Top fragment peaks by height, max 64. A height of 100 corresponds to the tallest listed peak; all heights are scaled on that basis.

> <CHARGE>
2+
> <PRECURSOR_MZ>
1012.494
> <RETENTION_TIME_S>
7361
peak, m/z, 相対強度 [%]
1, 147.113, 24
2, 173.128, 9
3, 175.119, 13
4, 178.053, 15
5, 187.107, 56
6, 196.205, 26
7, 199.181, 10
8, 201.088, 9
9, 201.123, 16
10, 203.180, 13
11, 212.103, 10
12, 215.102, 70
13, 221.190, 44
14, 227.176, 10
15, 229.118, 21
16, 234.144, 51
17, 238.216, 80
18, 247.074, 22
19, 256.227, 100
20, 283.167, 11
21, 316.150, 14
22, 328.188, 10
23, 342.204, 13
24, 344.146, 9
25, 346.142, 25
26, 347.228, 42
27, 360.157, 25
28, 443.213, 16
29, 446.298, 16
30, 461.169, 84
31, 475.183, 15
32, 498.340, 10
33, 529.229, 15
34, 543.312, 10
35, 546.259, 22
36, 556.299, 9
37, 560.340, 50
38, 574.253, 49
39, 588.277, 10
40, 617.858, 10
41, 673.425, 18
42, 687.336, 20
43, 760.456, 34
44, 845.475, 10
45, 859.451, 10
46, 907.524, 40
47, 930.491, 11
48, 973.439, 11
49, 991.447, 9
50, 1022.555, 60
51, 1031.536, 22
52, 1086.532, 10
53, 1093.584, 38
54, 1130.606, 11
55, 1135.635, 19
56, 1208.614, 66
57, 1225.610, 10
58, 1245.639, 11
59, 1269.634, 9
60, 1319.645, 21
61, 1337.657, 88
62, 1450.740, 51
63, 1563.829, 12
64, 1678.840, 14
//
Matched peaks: 147.11 (y1) | 234.14 (y2) | 347.23 (y3) | 446.30 (y4) | 560.34 (y5) | 673.43 (y6) | 760.46 (y7) | 907.52 (y8) | 1022.56 (y9) | 1093.58 (y10) | 1208.61 (y11) | 1337.66 (y12) | 1450.74 (y13) | 1563.83 (y14) | 1678.84 (y15) | 215.10 (b2) | 346.14 (b3) | 461.17 (b4) | 574.25 (b5) | 687.34 (b6) | 543.31 (y5-17) | 1319.65 (y12-18) | 187.11 (a2) | 546.26 (a5) | 173.13 (internal SI-28) | 199.18 (internal LL-28) | 201.12 (internal SI) | 227.18 (internal LL) | 229.12 (internal DL) | 247.07 (internal MD) | 342.20 (internal DLL) | 360.16 (internal MDL)
Ranking: {"DVMDLLEDADFSINVISK": "99%"}
Chemical formula: C88H142N20O32S | Theoretical neutral mass: 2022.9820 Da | Intensity explained: 65% | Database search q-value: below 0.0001 | Source protein: Glucose-6-phosphate isomerase (pgi, A0ABM5M0D8) | Protein's organism: Bacillus atrophaeus | Measured neutral mass: 2022.973 Da | Stretches of unproven order: D1-V2
Probable co-eluting peptide: VPTPNVSLVDLVAELNQDVTAEDVNAALK, 3+, precursor 1012.20. Ions: 859.45 (y8) | 930.49 (y9) | 1031.54 (y10) | 1130.61 (y11) | 1135.64 (b11)

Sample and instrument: Sample origin: Bacillus atrophaeus ATCC 9372. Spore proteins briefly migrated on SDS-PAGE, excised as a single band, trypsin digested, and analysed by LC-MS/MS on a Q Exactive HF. Proteolysis: trypsin. The spectra were recorded on Q Exactive HF.